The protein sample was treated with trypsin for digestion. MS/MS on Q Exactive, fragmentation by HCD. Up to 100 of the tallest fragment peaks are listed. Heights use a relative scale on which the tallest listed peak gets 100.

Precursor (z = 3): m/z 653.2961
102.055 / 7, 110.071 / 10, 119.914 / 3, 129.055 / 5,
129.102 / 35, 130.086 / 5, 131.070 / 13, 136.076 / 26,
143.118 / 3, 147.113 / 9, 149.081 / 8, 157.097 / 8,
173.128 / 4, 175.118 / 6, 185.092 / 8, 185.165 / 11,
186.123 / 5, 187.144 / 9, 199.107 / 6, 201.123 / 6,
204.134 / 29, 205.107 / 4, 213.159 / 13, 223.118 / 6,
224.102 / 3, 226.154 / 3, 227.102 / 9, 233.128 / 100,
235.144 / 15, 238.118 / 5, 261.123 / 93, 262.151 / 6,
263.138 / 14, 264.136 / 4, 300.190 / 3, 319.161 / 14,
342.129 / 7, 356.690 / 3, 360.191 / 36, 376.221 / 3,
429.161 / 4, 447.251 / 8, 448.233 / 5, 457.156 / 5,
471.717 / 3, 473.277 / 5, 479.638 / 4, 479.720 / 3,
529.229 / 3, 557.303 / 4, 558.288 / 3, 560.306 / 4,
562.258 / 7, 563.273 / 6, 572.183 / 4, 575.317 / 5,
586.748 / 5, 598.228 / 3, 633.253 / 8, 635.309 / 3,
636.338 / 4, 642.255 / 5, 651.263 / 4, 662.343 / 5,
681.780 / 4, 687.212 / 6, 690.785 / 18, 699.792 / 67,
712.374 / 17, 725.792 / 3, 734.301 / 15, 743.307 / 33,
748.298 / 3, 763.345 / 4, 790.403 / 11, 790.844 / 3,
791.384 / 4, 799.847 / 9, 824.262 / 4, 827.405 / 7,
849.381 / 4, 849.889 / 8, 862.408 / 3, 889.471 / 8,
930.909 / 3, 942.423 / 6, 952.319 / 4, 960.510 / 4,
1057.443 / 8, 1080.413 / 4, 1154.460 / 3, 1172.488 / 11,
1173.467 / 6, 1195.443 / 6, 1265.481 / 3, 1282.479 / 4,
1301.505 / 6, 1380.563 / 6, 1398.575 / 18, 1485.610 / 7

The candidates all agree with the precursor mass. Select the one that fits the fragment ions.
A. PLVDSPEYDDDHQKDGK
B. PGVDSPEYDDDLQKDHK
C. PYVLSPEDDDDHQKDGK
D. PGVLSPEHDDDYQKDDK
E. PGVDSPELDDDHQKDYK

The answer is C. b and y ions matched: 13 for A, 2 for B, 27 for C, 2 for D and 2 for E.

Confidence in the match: 0.99
What each peak is:
- imm E, 102.055
- imm H, 110.071
- y1-H2O, 129.102
- y1-NH3, 130.086
- imm Y, 136.076
- y1, 147.113
- internal SP-CO, 157.097
- internal LS-CO, 173.128
- internal SP, 185.092
- internal VL-CO, 185.165
- y2-H2O, 186.123
- internal PE-CO, 199.107
- internal LS, 201.123
- y2, 204.134
- internal VL, 213.159
- internal PE, 227.102
- a2, 233.128
- internal YV-CO, 235.144
- b2, 261.123
- internal YV, 263.138
- internal VLS, 300.190
- y3, 319.161
- internal PED, 342.129
- y6^2+, 356.690
- b3, 360.191
- internal YVL, 376.221
- internal SPED, 429.161
- y4, 447.251
- internal PEDD, 457.156
- y8^2+, 471.717
- b4, 473.277
- y9^2+, 529.229
- y5-H2O, 557.303
- y5-NH3, 558.288
- b5, 560.306
- internal PEDDD, 572.183
- y5, 575.317
- y10^2+, 586.748
- y11-H2O^2+, 642.255
- y11^2+, 651.263
- internal PEDDDD, 687.212
- y12-H2O^2+, 690.785
- y12^2+, 699.792
- y6, 712.374
- y13-H2O^2+, 734.301
- y13^2+, 743.307
- y14-H2O^2+, 790.844
- y14^2+, 799.847
- y7, 827.405
- y15^2+, 849.381
- y15^2+ isotope, 849.889
- y16^2+, 930.909
- y8, 942.423
- y9, 1057.443
- y10-H2O, 1154.460
- y10, 1172.488
- y11, 1301.505
- y12-H2O, 1380.563
- y12, 1398.575
- y13, 1485.610